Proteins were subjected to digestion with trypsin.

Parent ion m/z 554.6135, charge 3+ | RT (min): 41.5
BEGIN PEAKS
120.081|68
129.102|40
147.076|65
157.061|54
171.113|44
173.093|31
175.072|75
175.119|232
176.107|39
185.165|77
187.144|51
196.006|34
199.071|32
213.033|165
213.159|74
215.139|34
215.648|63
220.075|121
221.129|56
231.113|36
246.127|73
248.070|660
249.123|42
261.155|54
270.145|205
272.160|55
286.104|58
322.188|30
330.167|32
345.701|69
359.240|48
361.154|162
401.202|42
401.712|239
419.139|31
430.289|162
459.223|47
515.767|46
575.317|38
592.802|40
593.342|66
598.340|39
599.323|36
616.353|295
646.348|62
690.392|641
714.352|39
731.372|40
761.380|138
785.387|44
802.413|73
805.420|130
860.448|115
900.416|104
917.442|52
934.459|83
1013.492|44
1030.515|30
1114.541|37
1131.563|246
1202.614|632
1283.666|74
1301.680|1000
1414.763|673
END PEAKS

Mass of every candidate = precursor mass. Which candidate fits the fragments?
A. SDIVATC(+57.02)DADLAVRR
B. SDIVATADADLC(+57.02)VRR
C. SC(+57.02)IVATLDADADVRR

Result: C, SC(+57.02)IVATLDADADVRR. b and y ions with a match: 3 for A, 3 for B and 15 for C.

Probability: 0.99
Ion assignments: {"internal VA": 171.11, "internal AT": 173.09, "y1": 175.12, "internal IV-CO": 185.17, "internal TL-CO": 187.14, "internal IV": 213.16, "internal TL": 215.14, "y3++": 215.65, "a2": 220.08, "b2": 248.07, "internal VAT": 272.16, "internal TLD": 330.17, "b3": 361.15, "internal ATLD": 401.20, "y7++": 401.71, "y3": 430.29, "y8++": 459.22, "y9++": 515.77, "y11-H2O++": 592.80, "y5-H2O": 598.34, "y5-NH3": 599.32, "y5": 616.35, "y6-NH3": 714.35, "y6": 731.37, "y7-NH3": 785.39, "y7": 802.41, "y8-NH3": 900.42, "y8": 917.44, "y9-NH3": 1013.49, "y10-NH3": 1114.54, "y11": 1202.61, "y12-H2O": 1283.67, "y12": 1301.68, "y13": 1414.76}